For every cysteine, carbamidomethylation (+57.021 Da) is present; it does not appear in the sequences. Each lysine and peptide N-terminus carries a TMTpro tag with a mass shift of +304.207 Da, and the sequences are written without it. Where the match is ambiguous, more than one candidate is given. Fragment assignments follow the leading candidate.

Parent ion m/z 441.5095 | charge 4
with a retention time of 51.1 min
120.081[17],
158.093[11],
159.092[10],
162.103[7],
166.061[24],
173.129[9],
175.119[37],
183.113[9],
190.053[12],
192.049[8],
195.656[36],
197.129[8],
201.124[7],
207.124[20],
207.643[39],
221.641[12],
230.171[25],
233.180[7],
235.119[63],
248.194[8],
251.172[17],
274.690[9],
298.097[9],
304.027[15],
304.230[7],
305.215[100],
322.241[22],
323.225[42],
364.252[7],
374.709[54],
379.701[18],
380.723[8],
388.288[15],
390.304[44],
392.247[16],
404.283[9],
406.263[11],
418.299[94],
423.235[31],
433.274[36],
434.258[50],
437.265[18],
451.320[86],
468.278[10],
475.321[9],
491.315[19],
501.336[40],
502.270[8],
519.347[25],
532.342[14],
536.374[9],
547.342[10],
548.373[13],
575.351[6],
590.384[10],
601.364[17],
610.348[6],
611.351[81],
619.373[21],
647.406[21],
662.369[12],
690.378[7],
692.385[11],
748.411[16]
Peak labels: 451.320 = y(1); 611.351 = y(2); 748.411 = y(3); 374.709 = y(3)²⁺; 423.235 = y(4)²⁺; 502.270 = y(6)²⁺; 418.299 = b(1); 519.347 = b(2); 647.406 = b(3); 501.336 = b(2)-H2O; 390.304 = a(1); 305.215 = whole tag
Top candidate: ITQLSAPHCK - 0.99
Chemical formula: C65[13C]14H133N17[15N]4O21S | Mass error: +1.8 ppm | Share of listed intensity explained: 41% | Bond coverage: 8 of 9 | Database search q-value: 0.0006 | Precursor neutral mass: 1762.009 Da | Order not shown by the fragments: S5-A6

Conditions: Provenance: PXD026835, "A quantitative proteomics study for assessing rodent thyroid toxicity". Sample species: Rattus norvegicus. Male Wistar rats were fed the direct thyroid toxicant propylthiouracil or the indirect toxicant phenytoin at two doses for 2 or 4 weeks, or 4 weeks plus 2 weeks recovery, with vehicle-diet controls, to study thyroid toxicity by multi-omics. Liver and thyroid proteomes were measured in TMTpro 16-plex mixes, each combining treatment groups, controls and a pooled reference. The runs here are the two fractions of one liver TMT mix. Proteins were proteolysed with trypsin. Run on Q Exactive HF, fragmented with HCD.